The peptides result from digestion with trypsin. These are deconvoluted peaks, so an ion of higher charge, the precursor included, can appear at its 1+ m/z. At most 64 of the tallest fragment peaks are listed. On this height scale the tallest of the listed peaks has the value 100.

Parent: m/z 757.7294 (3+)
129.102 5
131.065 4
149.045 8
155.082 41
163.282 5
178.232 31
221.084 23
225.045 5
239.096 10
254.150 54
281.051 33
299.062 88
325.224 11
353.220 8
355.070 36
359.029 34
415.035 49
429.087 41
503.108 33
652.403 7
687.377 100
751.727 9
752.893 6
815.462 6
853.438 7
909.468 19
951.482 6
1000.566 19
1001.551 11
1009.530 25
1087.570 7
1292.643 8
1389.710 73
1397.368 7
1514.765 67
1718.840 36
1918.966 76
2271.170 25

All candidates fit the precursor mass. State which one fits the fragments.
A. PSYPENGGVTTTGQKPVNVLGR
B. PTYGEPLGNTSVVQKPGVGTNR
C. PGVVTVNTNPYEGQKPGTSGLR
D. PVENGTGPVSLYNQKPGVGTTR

Candidate C.

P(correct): 99%
Peak labels:
- y7, 687.377
- y8, 815.462
- y10, 1000.566
- y12, 1292.643
- y13, 1389.710
- y16, 1718.840
- y17++, 909.468
- y18, 1918.966
- y19++, 1009.530
- y21++, 1087.570
- b2, 155.082
- b3, 254.150
- b4, 353.220
- y18-NH3++, 951.482
- a4, 325.224
- precursor-H2O+++, 751.727
- precursor, 2271.170